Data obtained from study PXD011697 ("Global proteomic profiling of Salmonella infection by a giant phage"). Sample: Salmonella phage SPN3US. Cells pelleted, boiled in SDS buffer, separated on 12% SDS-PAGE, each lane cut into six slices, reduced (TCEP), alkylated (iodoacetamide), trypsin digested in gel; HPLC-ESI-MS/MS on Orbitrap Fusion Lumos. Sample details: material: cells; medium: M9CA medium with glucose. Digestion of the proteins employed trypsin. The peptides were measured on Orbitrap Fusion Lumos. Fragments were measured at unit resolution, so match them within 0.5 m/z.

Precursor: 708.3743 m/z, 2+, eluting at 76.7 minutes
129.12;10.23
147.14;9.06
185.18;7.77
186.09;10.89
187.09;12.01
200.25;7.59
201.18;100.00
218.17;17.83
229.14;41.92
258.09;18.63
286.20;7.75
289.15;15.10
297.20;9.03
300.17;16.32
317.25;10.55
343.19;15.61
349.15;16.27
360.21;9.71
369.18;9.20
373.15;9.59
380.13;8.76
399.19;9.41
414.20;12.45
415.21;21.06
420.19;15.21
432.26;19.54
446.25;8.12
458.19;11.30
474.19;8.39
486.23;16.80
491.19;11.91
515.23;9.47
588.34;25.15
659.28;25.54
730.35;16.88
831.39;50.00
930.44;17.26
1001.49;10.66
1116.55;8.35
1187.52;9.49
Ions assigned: y1 +K 147.14 | y2 +A 218.17 | y3 +V 317.25 | y4 +D 432.26 | y6 +GV 588.34 | y7 +A 659.28 | y8 +A 730.35 | y9 +T 831.39 | y10 +V 930.44 | y11 +A 1001.49 | y12 +D 1116.55 | y13 +A 1187.52 | b2 +DI 229.14 | b3 +A 300.17 | b4 +D 415.21 | b5 +A 486.23 | y1-H2O 129.12 | y2-H2O 200.25 | y4-H2O 414.20 | a2 201.18 | a5 458.19
Candidate: DIADAVTAAGVDVAK
Posterior probability: 99%
Other candidates: none
Mass error: +2.6 ppm | Share of listed intensity explained: 68% | Cleavages seen: 12 of 14 | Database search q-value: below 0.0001